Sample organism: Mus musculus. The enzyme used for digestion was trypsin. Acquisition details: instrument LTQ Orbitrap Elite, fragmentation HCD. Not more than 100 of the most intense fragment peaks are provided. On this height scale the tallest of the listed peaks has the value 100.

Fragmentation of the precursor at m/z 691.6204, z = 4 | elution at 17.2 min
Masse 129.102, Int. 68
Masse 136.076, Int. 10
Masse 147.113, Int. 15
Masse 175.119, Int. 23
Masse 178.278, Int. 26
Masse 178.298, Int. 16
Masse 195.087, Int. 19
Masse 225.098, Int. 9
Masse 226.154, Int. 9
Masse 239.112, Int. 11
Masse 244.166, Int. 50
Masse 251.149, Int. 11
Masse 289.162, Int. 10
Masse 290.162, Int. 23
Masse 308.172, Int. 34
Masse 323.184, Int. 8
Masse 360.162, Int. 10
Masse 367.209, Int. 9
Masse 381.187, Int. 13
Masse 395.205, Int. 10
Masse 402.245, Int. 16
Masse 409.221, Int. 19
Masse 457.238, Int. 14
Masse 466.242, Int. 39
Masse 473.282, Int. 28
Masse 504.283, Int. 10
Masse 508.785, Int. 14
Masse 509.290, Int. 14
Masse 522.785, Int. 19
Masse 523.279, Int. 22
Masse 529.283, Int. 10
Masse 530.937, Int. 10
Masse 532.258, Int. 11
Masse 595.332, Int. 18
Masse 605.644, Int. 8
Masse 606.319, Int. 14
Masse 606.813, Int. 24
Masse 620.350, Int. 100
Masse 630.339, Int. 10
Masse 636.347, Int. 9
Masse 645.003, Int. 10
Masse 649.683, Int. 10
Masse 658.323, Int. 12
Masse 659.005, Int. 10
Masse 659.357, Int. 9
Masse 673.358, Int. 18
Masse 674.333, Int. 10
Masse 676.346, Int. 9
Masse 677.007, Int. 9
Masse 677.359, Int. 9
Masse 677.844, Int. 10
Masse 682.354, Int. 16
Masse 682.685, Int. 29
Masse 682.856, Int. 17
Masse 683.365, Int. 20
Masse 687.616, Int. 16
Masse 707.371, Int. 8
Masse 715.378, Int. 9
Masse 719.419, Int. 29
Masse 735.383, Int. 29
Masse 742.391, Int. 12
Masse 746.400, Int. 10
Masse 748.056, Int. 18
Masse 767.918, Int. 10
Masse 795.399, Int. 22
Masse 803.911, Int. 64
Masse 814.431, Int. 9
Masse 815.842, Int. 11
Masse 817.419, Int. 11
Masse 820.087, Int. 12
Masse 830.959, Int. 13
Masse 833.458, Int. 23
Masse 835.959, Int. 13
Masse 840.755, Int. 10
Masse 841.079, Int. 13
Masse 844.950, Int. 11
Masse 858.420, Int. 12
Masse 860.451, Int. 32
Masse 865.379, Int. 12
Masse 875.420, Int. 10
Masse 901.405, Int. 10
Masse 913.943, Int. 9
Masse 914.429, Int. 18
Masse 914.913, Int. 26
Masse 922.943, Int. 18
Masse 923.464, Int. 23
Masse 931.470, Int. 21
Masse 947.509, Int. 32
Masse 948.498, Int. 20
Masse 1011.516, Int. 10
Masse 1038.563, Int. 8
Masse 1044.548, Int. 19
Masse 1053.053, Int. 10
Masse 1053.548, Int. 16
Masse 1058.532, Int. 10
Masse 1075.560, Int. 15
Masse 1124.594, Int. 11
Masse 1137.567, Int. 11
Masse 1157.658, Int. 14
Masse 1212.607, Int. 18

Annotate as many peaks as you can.
175.119 y1 | 289.162 y2 | 402.245 y3 | 473.282 y4 | 620.350 y5 | 719.419 y6 | 833.458 y7 | 947.509 y8 | 1075.560 y9 | 1212.607 y10 | 606.813 y10²⁺ | 735.383 y13²⁺ | 803.911 y14²⁺ | 860.451 y15²⁺ | 649.683 y17³⁺ | 673.358 y18³⁺ | 1053.053 y19²⁺ | 748.056 y20³⁺ | 677.359 y24⁴⁺ | 308.172 b3 | 409.221 b4 | 659.357 b6 | 746.400 b7 | 817.419 b8 | 931.470 b9 | 466.242 b9²⁺ | 1044.548 b10 | 522.785 b10²⁺ | 1157.658 b11 | 844.950 b16²⁺ | 606.319 b17³⁺ | 682.354 b19³⁺ | 715.378 b20³⁺ | 1058.532 y9-NH3 | 795.399 y14-NH3²⁺ | 290.162 b3-H2O | 457.238 b9-H2O²⁺ | 767.918 b15-NH3²⁺ | 835.959 b16-H2O²⁺ | 1137.567 b21-NH3²⁺ | 195.087 internal HG | 225.098 internal HS | 239.112 internal HT | 251.149 internal LH | 395.205 internal IHGS | 682.685 b19³⁺+i | 1053.548 y19²⁺+i

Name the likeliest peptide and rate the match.
GLHTLHSANIIHGSLHQNNVFALNR
Confidence in the match: 0.99